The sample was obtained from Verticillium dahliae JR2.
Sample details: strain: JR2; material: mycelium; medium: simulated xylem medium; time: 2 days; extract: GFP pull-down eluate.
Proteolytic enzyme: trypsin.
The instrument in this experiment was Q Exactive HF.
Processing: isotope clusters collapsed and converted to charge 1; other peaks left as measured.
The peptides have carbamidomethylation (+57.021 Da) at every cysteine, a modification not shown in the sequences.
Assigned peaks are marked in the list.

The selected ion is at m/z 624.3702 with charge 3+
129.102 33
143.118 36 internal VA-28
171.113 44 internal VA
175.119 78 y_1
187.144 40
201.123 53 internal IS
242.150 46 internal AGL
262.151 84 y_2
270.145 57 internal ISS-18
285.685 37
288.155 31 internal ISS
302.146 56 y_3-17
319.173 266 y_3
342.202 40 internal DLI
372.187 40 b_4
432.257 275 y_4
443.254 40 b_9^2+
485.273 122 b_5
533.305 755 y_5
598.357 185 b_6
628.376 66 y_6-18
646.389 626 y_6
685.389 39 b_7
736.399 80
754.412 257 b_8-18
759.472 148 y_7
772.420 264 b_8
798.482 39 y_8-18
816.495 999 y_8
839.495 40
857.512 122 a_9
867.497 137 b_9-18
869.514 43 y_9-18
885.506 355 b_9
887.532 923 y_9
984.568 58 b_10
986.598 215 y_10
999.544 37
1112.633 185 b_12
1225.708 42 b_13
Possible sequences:
1) AGKDLISSLVAGLLTIGSR: very high, 99%
Chemical formula: C82H147N23O26 | Monoisotopic mass: 1870.0888 Da | Mass error: +0.0 ppm | Matched intensity: 96% | Bond coverage: 15 of 18 | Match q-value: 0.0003 | Protein: ATP citrate synthase (BJF96_g365, A0A2J8D2Y1) | Position in protein: 458-476 | Taxon: Verticillium dahliae | Observed mass: 1870.089 Da | Order taken from the database: A1-D4